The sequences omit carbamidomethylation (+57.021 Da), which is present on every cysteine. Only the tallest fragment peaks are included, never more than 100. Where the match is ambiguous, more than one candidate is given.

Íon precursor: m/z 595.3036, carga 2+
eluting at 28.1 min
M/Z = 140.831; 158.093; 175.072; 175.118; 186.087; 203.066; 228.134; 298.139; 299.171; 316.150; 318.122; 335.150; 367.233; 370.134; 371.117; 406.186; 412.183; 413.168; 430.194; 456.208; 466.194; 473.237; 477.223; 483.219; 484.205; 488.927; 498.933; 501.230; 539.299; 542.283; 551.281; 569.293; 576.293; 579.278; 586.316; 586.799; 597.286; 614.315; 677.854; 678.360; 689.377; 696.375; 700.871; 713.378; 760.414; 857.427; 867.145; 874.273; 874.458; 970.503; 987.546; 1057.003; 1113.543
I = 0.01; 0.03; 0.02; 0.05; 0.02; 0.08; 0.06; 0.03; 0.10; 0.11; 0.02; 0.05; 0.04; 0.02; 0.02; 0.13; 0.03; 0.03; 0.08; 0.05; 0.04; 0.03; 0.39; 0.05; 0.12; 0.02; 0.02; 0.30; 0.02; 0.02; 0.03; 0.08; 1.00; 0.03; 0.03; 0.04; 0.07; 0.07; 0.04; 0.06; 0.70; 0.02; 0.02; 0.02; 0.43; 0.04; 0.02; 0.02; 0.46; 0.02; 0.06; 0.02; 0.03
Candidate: SDLNAIVAACR - 0.99
Modifications: only the fixed ones
Formula: C48H84N16O17S
Calculated mass: 1188.5921 Da
Cleavages seen: 9 of 10
Protein: Acetophenone carboxylase delta subunit (apc4, A0A0D8FXP2)
Order taken from the database: S1-D2
Peak labels:
576.293	y5
689.377	y6
874.458	y8
760.414	y7
477.223	y4
501.230	b5
406.186	y3
484.205	b5-NH3
316.150	b3
299.171	internal-LNA
430.194	b4
203.066	b2
614.315	b6
597.286	b6-NH3
987.546	y9
228.134	internal-LN
175.118	y1
335.150	y2
483.219	b5-H2O
857.427	y8-NH3
298.139	b3-H2O
412.183	b4-H2O
473.237	a5
413.168	b4-NH3
158.093	y1-NH3
586.316	a6
186.087	internal-NA
713.378	b7
318.122	y2-NH3
175.072	a2

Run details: Biological source: Ferrimicrobium acidiphilum DSM 19497. The sample: strain: DSM 19497; material: cells. Cleaved with trypsin. Acquisition: HCD on Orbitrap Fusion.